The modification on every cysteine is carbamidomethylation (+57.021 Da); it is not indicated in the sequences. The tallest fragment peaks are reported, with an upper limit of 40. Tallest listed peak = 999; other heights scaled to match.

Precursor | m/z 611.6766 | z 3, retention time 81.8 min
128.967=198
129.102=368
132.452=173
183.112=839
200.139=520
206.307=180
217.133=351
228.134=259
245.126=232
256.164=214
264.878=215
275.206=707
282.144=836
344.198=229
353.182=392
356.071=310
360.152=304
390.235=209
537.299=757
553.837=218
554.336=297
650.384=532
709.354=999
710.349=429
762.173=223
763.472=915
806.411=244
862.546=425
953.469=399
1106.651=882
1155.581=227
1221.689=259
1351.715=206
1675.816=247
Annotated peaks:
mz,ion
275.206,y2 +KK
390.235,y3 +D
537.299,y4 +F
650.384,y5 +I
763.472,y6 +L
862.546,y7 +V
1106.651,y9 +PF
553.837,y9^2
1221.689,y10 +D
228.134,b2 +QV
129.102,y1-H2O
282.144,b3-NH3
353.182,b4-NH3
709.354,b7-H2O
710.349,b7-NH3
806.411,b8-H2O
953.469,b9-H2O
200.139,a2
217.133,PF-CO internal
245.126,PF internal
256.164,AAL internal
344.198,PFV internal
360.152,DPF internal
554.336,y9^2 isotope
Shortlist:
- QVAALEDPFVLIFDKK 99%
Calculated monoisotopic mass: 1832.0084 Da; Mass error: -0.2 ppm; Bonds covered: 9 of 15; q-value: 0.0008; Precursor neutral mass: 1832.008 Da; Residues whose order the peaks leave open: Q1-V2, A3-E6, P8-F9

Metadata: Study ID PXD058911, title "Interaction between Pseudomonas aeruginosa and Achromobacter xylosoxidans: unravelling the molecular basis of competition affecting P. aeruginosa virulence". The study's record names Pseudomonas aeruginosa and Achromobacter xylosoxidans. The peptides come from proteins digested with trypsin. Instrument | Q Exactive HF.